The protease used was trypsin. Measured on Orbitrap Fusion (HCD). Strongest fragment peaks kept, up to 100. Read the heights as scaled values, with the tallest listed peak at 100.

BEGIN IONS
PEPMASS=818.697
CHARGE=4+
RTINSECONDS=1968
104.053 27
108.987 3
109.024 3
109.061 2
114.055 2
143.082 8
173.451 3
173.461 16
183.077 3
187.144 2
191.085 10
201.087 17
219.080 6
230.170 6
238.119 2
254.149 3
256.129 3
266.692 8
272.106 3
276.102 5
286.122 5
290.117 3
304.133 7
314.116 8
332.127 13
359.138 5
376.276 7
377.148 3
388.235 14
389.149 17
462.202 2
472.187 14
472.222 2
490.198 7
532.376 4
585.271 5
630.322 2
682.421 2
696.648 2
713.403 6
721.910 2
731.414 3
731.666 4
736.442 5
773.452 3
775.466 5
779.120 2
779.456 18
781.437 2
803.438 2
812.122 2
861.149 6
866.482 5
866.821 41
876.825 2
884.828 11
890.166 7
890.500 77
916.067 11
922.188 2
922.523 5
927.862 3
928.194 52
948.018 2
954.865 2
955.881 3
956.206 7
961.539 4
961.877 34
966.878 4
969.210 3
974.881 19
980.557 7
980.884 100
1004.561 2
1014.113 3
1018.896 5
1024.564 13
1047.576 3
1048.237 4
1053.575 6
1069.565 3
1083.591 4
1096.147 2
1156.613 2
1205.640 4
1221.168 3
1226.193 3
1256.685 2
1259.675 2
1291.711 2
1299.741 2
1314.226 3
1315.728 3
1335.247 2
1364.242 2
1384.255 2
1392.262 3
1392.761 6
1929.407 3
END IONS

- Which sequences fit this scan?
  1. [+42.0106]-ASMGTLAFDEYGRPFLIIK[+229.1629]DQDRK[+229.1629] (99%)

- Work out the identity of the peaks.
  104.053 = imm. M | 114.055 = b(1) | 183.077 = b(2)-H2O | 191.085 = internal SM-CO | 201.087 = b(2) | 219.080 = internal SM | 230.170 = intact tag | 266.692 = y(2)²⁺ | 272.106 = internal MGT-H2O | 276.102 = internal SMG | 290.117 = internal MGT | 304.133 = a(3) | 314.116 = b(3)-H2O | 332.127 = b(3) | 376.276 = y(1) | 377.148 = internal SMGT | 388.235 = y(4)²⁺ | 389.149 = b(4) | 462.202 = a(5) | 472.187 = b(5)-H2O | 490.198 = b(5) | 532.376 = y(2) | 585.271 = b(6)-H2O | 736.442 = y(14)³⁺ | 775.466 = y(4) | 779.456 = y(15)³⁺ | 866.821 = y(17)³⁺ | 916.067 = y(11)²⁺ | 928.194 = y(19)³⁺ | 961.877 = y(20)³⁺ | 980.884 = y(21)³⁺ | 1014.113 = y(13)-NH3²⁺ | 1024.564 = y(22)³⁺ | 1053.575 = y(23)³⁺ | 1226.193 = y(16)²⁺ | 1335.247 = y(18)²⁺